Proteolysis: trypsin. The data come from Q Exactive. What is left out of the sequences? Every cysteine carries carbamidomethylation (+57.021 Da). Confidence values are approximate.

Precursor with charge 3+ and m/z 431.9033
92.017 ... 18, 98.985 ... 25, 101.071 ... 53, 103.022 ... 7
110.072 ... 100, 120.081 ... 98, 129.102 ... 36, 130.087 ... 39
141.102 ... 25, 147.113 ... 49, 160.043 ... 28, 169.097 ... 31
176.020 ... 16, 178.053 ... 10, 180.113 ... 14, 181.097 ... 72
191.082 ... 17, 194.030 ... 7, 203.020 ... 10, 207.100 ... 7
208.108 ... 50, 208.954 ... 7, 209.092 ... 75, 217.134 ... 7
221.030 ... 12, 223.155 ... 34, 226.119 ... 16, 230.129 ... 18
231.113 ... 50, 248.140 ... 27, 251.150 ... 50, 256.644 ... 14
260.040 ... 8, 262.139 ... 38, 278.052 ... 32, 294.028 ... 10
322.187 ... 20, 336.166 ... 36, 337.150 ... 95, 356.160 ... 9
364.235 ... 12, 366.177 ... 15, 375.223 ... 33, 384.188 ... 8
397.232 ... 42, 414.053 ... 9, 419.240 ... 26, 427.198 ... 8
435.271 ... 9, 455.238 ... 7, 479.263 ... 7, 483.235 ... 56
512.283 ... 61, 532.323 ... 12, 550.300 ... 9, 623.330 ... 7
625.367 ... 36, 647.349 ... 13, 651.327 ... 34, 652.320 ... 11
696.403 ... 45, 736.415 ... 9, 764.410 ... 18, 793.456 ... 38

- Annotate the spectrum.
  101.071 is a1; 110.072 is immonium H; 120.081 is immonium F; 129.102 is y1-18; 130.087 is y1-17; 141.102 is int. PA-28; 147.113 is y1; 169.097 is int. PA; 208.108 is b2-18; 209.092 is b2-17; 223.155 is int. IH-28; 226.119 is b2; 251.150 is int. IH; 256.644 is y4^2; 262.139 is y2; 322.187 is int. AIH; 336.166 is b3-18; 337.150 is b3-17; 364.235 is int. IHI; 366.177 is int. HID; 375.223 is y3; 397.232 is y7^2; 419.240 is int. PAIH; 435.271 is int. AIHI; 479.263 is int. IHID; 483.235 is b4-18; 512.283 is y4; 532.323 is int. PAIHI; 625.367 is y5; 647.349 is precursor^2; 651.327 is b6-18; 696.403 is y6; 764.410 is b7-18; 793.456 is y7

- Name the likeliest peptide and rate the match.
  QPQFPAIHIDK
P(correct): 99%